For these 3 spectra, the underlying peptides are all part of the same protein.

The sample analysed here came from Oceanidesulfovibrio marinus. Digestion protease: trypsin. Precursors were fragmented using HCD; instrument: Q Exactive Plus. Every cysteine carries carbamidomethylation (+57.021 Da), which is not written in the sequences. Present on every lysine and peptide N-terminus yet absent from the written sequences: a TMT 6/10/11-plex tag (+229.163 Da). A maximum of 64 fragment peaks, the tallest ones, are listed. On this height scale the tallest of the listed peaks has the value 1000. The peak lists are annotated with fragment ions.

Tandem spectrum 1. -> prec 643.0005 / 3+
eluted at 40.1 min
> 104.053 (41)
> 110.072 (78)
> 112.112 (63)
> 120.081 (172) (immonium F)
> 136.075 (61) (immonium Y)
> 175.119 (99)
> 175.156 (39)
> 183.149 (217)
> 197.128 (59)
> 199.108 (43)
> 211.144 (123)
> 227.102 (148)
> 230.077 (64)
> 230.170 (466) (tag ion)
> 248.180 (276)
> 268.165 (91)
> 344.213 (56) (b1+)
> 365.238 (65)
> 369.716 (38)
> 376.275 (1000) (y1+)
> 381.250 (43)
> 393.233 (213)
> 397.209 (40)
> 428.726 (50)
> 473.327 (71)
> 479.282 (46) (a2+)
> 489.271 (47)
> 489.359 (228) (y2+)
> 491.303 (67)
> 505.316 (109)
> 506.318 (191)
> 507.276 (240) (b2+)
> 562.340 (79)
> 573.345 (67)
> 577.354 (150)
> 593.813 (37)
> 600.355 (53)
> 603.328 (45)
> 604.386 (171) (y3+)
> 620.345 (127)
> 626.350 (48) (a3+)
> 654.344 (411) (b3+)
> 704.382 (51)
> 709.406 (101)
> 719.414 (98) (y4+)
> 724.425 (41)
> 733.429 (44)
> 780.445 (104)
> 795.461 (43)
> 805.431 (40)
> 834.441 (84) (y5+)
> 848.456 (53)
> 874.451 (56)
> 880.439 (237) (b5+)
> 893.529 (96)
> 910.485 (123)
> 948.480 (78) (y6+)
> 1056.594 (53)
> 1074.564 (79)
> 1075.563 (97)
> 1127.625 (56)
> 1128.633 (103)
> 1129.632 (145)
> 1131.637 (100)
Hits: {"NYFPEVNDDDLK": "99%"}
Looks chimeric with: YLAFADK [z=2] - 491.303 (y2+); 506.318 (b2+); 562.340 (y3+); 577.354 (b3+); 709.406 (y4+); 724.425 (b4+); 780.445 (y5+); 795.461 (b5+); 893.529 (y6+); 910.485 (b6+)

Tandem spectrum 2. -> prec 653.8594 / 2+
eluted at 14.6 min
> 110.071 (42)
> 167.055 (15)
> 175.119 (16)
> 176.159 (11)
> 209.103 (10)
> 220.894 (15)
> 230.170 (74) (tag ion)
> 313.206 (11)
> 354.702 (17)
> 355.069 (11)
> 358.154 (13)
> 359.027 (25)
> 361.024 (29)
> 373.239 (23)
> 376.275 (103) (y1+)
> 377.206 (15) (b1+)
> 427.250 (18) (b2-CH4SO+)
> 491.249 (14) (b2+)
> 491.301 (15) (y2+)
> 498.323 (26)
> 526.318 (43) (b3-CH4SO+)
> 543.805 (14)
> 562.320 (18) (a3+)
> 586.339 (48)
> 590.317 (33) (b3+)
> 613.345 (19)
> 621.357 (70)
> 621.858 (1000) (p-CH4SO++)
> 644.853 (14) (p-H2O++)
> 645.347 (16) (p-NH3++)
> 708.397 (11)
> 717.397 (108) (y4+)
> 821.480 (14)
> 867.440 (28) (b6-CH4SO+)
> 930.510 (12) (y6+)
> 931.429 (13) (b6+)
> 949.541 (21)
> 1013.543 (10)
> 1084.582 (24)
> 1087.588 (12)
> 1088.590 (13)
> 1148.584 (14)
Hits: {"M[Oxidation]NVPEDK": "99%"}

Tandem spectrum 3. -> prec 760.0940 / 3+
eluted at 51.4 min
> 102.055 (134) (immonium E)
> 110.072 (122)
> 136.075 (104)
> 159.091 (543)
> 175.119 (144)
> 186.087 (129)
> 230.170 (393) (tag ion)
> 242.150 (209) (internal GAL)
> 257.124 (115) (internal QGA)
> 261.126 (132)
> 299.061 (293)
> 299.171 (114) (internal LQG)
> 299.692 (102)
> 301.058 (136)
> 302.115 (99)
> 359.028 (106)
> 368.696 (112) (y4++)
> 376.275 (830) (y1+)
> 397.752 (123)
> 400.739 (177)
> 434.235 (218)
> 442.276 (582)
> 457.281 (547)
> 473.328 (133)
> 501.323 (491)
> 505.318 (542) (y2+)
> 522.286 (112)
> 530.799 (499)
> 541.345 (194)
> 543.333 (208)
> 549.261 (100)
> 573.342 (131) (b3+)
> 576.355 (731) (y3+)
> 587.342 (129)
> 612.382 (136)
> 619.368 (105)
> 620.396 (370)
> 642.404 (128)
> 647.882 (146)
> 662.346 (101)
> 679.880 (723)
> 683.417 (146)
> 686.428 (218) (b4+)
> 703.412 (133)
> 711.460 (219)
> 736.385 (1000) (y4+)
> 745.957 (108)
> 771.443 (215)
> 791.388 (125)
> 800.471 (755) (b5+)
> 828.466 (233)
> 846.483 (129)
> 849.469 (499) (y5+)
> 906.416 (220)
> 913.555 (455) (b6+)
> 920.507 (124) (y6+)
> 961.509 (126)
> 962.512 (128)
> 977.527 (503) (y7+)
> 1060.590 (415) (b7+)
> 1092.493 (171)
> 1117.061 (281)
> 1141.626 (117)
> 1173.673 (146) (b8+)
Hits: {"IETLNLM[Oxidation]LQGALCAEK": "99%"}
Looks chimeric with: VVDVEGPM[Oxidation]GWDYAAVPLGR [z=3] - 175.119 (y1+); 442.276 (y4+); 541.345 (y5+); 543.333 (b3+); 612.382 (y6+); 642.404 (b4+); 683.417 (y7+); 771.443 (b5+); 828.466 (b6+); 846.483 (y8+); 961.509 (y9+)

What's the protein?
ATP phosphoribosyltransferase (hisG, A0A6P1ZJL5).

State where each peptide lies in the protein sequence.
NYFPEVNDDDLK (37-48), IETLNLMLQGALCAEK (206-221), MNVPEDK (227-233).

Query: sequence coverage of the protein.
Residue count: 35 covered of 293 total (12%).